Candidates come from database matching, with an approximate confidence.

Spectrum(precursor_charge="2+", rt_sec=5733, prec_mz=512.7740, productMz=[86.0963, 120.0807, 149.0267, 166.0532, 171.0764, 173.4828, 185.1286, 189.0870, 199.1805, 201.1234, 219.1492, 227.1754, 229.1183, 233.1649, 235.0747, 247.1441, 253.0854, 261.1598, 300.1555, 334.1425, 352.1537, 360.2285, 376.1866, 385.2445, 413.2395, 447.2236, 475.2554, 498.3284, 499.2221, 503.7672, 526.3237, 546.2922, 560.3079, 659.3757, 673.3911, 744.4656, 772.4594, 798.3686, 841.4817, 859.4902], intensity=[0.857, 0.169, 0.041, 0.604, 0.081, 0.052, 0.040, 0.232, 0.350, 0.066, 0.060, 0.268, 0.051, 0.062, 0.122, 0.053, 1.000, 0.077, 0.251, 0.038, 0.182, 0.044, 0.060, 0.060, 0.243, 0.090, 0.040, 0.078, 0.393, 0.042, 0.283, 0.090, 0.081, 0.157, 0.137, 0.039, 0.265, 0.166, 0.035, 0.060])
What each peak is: 86.0963 = imm(L/I); 120.0807 = imm(F); 166.0532 = y1; 185.1286 = internal LA; 189.0870 = y2-CH4SO; 199.1805 = a2; 201.1234 = internal DI-CO; 219.1492 = internal FV-CO; 227.1754 = b2; 229.1183 = internal DI; 233.1649 = internal IF-CO; 235.0747 = y2-H2O; 247.1441 = internal FV; 253.0854 = y2; 261.1598 = internal IF; 300.1555 = internal LAD; 334.1425 = y3-H2O; 352.1537 = y3; 360.2285 = internal IFV; 376.1866 = internal DIF; 385.2445 = a4; 413.2395 = b4; 447.2236 = internal ADIF; 475.2554 = internal DIFV; 498.3284 = a5; 499.2221 = y4; 503.7672 = p-H2O++; 526.3237 = b5; 673.3911 = b6; 744.4656 = a7; 772.4594 = b7; 798.3686 = y7; 841.4817 = b8-H2O; 859.4902 = b8
Putative peptide: ILADIFVSM[Oxidation] (near certain)
Modifications: oxidation on M9 | Explained intensity: 93% | Bonds covered: 6 of 8 | Organism: Homo sapiens | Measured neutral mass: 1023.533 Da

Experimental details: The analysed material came from Homo sapiens. Conditions of this sample: run type: fraction series; strain: SK-N-MC expressing HLA-A*02:01; material: cells; health: Ewing sarcoma; treatment: interferon gamma; dose: 100 IU/mL; time: 24 h; extract: HLA class I peptides (bb7.2 immunoprecipitation); fraction: 5. Protease: none. The peptide ions were fragmented by HCD; the mass spectrometer was Orbitrap Fusion.